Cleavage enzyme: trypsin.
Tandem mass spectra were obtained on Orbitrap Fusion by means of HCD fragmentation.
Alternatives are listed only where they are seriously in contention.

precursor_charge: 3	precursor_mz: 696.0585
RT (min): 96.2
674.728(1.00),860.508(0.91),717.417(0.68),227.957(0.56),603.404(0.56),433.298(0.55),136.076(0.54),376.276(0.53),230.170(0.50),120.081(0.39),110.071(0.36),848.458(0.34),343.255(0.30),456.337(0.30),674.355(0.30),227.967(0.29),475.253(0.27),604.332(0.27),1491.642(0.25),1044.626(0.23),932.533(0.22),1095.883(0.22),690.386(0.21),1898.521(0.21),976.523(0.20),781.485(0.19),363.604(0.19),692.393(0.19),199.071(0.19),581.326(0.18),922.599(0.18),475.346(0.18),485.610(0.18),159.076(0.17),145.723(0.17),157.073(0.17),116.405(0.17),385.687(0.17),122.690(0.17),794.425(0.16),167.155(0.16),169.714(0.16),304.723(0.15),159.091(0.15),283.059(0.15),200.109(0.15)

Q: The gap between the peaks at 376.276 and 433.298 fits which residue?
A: The difference is 57.022, which corresponds to glycine (G), residue mass 57.021.

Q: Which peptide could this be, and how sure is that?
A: [+229.1629]-ILFQELAEYM[+15.9949]GLGK[+229.1629]
Confidence: 0.99

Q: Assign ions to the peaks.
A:
- 120.081: imm F
- 136.076: imm Y
- 230.170: tag ion
- 343.255: b1
- 376.276: y1
- 433.298: y2
- 456.337: b2
- 603.404: b3
- 674.728: p-CH4SO^3+
- 690.386: p-NH3^3+
- 860.508: b5
- 1044.626: b7